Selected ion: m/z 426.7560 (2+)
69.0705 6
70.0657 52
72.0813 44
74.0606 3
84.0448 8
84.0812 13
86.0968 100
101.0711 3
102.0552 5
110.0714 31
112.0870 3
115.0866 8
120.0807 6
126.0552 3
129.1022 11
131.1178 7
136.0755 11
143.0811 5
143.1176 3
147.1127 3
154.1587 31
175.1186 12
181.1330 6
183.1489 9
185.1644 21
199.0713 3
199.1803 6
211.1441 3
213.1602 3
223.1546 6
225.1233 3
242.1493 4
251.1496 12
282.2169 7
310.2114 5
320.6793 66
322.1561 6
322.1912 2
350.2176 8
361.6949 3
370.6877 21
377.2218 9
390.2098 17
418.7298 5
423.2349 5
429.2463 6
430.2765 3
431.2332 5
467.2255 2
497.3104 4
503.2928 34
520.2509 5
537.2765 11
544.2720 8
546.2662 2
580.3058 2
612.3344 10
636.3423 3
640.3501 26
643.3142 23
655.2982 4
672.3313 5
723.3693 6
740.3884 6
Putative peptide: VLHLNTR
ID confidence: almost certain, 99%
Chemical formula: C37H65N13O10; Mass error: -0.3 ppm; Share of listed intensity explained: 52%; Cleavages seen: 5 of 6; Protein match: Low-affinity phosphate transporter PHO90 (PHO90, P39535); Measured neutral mass: 851.497 Da
Peak annotations:
69.0705 6 unknown
70.0657 52 unknown
72.0813 44 imm(V)
74.0606 3 imm(T)
84.0448 8 unknown
84.0812 13 unknown
86.0968 100 imm(L/I)
101.0711 3 unknown
102.0552 5 unknown
110.0714 31 imm(H)
112.0870 3 imm(R-NH3)
115.0866 8 unknown
120.0807 6 unknown
126.0552 3 unknown
129.1022 11 unknown
131.1178 7 unknown
136.0755 11 unknown
143.0811 5 unknown
143.1176 3 unknown
147.1127 3 unknown
154.1587 31 unknown
175.1186 12 y1
181.1330 6 unknown
183.1489 9 unknown
185.1644 21 a2
199.0713 3 unknown
199.1803 6 unknown
211.1441 3 unknown
213.1602 3 b2
223.1546 6 internal-LH-CO
225.1233 3 unknown
242.1493 4 unknown
251.1496 12 internal-LH
282.2169 7 unknown
310.2114 5 unknown
320.6793 66 y5²⁺
322.1561 6 unknown
322.1912 2 unknown
350.2176 8 b3
361.6949 3 unknown
370.6877 21 unknown
377.2218 9 y6²⁺
390.2098 17 y3
418.7298 5 unknown
423.2349 5 unknown
429.2463 6 unknown
430.2765 3 unknown
431.2332 5 unknown
467.2255 2 unknown
497.3104 4 unknown
503.2928 34 y4
520.2509 5 unknown
537.2765 11 unknown
544.2720 8 unknown
546.2662 2 unknown
580.3058 2 unknown
612.3344 10 unknown
636.3423 3 unknown
640.3501 26 y5
643.3142 23 unknown
655.2982 4 unknown
672.3313 5 unknown
723.3693 6 unknown
740.3884 6 unknown

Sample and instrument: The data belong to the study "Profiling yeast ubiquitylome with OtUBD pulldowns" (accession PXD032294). Organism(s): Saccharomyces cerevisiae. Sample details: material: whole cell lysate, affinity pulldown eluate; medium: YPD; time: mid-exponential phase. The digestion used trypsin. Instrument used: Q Exactive.